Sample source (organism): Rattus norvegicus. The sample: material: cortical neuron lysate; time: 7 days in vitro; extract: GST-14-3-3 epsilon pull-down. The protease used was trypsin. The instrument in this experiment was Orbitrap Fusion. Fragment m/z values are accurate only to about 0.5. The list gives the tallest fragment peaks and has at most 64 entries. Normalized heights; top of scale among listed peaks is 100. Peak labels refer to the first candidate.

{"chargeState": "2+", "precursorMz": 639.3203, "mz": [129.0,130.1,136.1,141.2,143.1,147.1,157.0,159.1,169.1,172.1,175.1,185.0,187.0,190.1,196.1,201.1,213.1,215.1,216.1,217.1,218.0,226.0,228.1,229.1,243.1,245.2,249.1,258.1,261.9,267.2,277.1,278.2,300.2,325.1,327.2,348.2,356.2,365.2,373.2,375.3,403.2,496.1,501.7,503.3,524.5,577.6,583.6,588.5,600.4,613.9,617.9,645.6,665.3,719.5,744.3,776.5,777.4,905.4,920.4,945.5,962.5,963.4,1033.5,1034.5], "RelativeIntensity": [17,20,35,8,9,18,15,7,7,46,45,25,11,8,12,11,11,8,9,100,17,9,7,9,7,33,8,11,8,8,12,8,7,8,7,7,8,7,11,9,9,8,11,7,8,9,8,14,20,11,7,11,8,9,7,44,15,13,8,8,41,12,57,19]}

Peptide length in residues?
12 amino acid residues.

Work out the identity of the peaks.
* 175.1 = y1+
* 588.5 = y5+
* 719.5 = y6+
* 776.5 = y7+
* 962.5 = y9+
* 1033.5 = y10+
* 245.2 = b2+
* 945.5 = y9-NH3+
* 228.1 = b2-NH3+
* 217.1 = a2+
* 373.2 = b4+ or y3+
* 905.4 = y8+ or b9+
* 963.4 = y9+ iso1
* 1034.5 = y10+ iso1

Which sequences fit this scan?
MLAGEGMSQVVR
Confidence: confident